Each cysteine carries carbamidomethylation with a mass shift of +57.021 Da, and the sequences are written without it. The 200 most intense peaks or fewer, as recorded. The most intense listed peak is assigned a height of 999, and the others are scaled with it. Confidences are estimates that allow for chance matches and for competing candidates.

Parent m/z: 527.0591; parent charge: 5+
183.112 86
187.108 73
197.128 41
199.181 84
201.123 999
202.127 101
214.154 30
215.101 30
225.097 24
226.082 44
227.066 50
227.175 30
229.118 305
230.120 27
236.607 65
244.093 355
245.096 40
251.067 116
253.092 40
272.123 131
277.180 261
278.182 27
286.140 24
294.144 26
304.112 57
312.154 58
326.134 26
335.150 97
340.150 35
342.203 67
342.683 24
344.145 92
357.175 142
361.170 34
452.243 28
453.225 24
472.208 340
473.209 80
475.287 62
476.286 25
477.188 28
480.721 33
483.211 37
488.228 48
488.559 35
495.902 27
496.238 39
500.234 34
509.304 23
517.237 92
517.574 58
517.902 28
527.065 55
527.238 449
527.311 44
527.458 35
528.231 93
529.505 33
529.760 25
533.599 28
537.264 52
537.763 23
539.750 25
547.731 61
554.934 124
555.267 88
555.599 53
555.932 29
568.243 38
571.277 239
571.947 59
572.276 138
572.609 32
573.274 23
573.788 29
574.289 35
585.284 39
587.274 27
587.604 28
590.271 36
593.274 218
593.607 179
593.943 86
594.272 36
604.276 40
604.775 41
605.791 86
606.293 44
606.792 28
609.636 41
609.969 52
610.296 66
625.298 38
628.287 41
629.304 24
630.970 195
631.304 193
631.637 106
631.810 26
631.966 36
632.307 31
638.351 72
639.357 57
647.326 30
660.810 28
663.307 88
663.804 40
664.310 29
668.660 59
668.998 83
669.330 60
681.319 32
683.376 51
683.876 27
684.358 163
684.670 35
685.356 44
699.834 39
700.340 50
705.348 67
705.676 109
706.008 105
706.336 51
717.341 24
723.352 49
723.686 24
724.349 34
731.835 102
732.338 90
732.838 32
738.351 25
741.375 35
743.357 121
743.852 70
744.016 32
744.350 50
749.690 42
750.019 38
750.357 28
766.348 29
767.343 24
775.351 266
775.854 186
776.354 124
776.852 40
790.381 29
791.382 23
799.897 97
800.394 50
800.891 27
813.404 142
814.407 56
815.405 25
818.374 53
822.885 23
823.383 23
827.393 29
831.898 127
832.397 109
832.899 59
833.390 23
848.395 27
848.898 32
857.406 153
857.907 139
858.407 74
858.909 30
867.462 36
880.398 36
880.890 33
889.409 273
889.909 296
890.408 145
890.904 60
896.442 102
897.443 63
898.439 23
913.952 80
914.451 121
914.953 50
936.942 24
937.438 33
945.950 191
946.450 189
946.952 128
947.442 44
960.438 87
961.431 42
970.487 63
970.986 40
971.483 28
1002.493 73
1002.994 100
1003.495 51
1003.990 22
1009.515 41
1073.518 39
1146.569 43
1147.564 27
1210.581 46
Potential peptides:
1) GVDLDQLLDLSHDHLM[Oxidation]ELVHCR 0.99
Molecular formula: C111H179N33O37S2 | Error: +0.4 ppm | Explained intensity: 58% | Bond coverage: 18 of 21 | Precursor neutral mass: 2630.259 Da
Peak annotations:
335.150: y2
472.208: y3
236.607: y3^2
571.277: y4
286.140: y4^2
684.358: y5
342.683: y5^2
813.404: y6
960.438: y7
480.721: y7^2
1073.518: y8
537.264: y8^2
1210.581: y9
605.791: y9^2
663.307: y10^2
731.835: y11^2
488.228: y11^3
775.351: y12^2
517.237: y12^3
831.898: y13^2
554.934: y13^3
889.409: y14^2
593.274: y14^3
945.950: y15^2
630.970: y15^3
1002.493: y16^2
668.660: y16^3
749.690: y18^3
272.123: b3
500.234: b5
628.287: b6
741.375: b7
896.442: y7-64
631.304: y10-64^2
699.834: y11-64^2
743.357: y12-64^2
766.348: y12-18^2
799.897: y13-64^2
822.885: y13-18^2
857.406: y14-64^2
880.398: y14-18^2
913.952: y15-64^2
936.942: y15-18^2
937.438: y15-17^2
970.487: y16-64^2
342.203: int LLD
344.145: int DLD
357.175: int LDQ
473.209: y3 iso1
488.559: y11^3 iso1
517.574: y12^3 iso1
537.763: y8^2 iso1
555.267: y13^3 iso1
555.599: y13^3 iso2
555.932: y13^3 iso3
572.276: y4 iso1
573.274: y4 iso2
593.607: y14^3 iso1
593.943: y14^3 iso2
594.272: y14^3 iso3
606.293: y9^2 iso1
606.792: y9^2 iso2
631.810: y10-64^2 iso1
632.307: y10-64^2 iso2
663.804: y10^2 iso1
664.310: y10^2 iso2
668.998: y16^3 iso1
669.330: y16^3 iso2
685.356: y5 iso1
700.340: y11-64^2 iso1
732.338: y11^2 iso1
732.838: y11^2 iso2
743.852: y12-64^2 iso1
744.350: y12-64^2 iso2
750.019: y18^3 iso1
750.357: y18^3 iso2
775.854: y12^2 iso1
776.354: y12^2 iso2
776.852: y12^2 iso3
800.394: y13-64^2 iso1
800.891: y13-64^2 iso2
814.407: y6 iso1
815.405: y6 iso2
823.383: y13-18^2 iso1
832.397: y13^2 iso1
832.899: y13^2 iso2
857.907: y14-64^2 iso1
858.407: y14-64^2 iso2
858.909: y14-64^2 iso3
889.909: y14^2 iso1
890.408: y14^2 iso2
890.904: y14^2 iso3
897.443: y7-64 iso1
898.439: y7-64 iso2
914.451: y15-64^2 iso1
914.953: y15-64^2 iso2
946.450: y15^2 iso1
946.952: y15^2 iso2
970.986: y16-64^2 iso1
971.483: y16-64^2 iso2
1002.994: y16^2 iso1
1003.495: y16^2 iso2
1003.990: y16^2 iso3

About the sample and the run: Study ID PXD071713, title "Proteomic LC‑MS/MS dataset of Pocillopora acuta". Biological source: Pocillopora acuta. Recorded for this sample: material: whole larvae (pool of 10); time: planula larva. The peptides come from proteins digested with trypsin. MS instrument: Q Exactive HF | fragmentation: HCD.